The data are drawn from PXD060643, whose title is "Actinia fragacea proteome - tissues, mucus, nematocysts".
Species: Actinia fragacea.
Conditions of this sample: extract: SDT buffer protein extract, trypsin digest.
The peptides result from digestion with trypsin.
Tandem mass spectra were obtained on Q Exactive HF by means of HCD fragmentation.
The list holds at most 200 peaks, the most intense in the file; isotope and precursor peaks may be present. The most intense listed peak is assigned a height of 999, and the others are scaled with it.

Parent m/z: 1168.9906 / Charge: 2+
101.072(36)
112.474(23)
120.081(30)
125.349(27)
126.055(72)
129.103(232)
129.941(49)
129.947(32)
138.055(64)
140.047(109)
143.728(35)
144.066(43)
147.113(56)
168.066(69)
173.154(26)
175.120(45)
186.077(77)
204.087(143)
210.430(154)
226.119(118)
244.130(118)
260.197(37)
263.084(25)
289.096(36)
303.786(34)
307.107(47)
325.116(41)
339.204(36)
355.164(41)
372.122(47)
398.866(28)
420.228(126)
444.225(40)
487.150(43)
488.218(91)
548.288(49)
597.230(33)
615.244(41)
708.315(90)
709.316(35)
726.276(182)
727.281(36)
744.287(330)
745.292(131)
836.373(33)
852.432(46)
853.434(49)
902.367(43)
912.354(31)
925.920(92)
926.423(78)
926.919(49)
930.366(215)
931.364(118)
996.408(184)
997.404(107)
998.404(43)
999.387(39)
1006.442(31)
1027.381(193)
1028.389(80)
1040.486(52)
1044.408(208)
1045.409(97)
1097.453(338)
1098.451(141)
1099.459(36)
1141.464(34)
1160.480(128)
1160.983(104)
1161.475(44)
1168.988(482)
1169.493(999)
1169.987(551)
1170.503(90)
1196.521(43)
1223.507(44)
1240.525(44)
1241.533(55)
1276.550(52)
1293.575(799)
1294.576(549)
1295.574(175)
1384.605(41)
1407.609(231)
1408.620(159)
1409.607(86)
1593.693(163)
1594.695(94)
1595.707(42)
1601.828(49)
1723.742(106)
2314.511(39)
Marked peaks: 101.07 [immonium Q], 129.10 [y1-H2O+], 147.11 [y1+], 244.13 [DK internal], 260.20 [y2+], 289.10 [C[+57.0215]Q internal], 372.12 [b3+], 420.23 [y3+], 444.23 [KEW internal], 487.15 [b4+], 548.29 [y4+], 597.23 [b5-H2O+], 615.24 [b5+], 708.32 [y5+], 709.32 [y5+ 13C], 726.28 [b6-H2O+], 727.28 [b6-H2O+ 13C], 744.29 [b6+], 745.29 [b6+ 13C], 836.37 [y6+], 902.37 [a7+], 912.35 [b7-H2O+], 925.92 [y14++], 926.42 [y14++ 13C], 926.92 [y14++ 13C2], 930.37 [b7+], 931.36 [b7+ 13C], 996.41 [y7+], 997.40 [y7+ 13C], 998.40 [y7+ 13C2], 1027.38 [b8-NH3+], 1028.39 [b8-NH3+ 13C], 1044.41 [b8+], 1045.41 [b8+ 13C], 1097.45 [y8+], 1098.45 [y8+ 13C], 1099.46 [y8+ 13C2], 1141.46 [b9+], 1160.48 [precursor-NH3++], 1160.98 [precursor-NH3++ 13C], 1161.48 [precursor-NH3++ 13C2], 1168.99 [precursor++], 1169.49 [precursor++ 13C], 1169.99 [precursor++ 13C2], 1196.52 [y9+], 1223.51 [b10-NH3+], 1240.53 [b10+], 1241.53 [b10+ 13C], 1276.55 [y10-NH3+], 1293.58 [y10+], 1294.58 [y10+ 13C], 1295.57 [y10+ 13C2], 1407.61 [y11+], 1408.62 [y11+ 13C], 1593.69 [y12+], 1594.70 [y12+ 13C], 1595.71 [y12+ 13C2]
Potential peptides: {"C[+39.9949]DIDKEWNPVTC[+57.0215]QC[+57.0215]QC[+57.0215]LK": 0.70}
Neutral mass: 2335.967 Da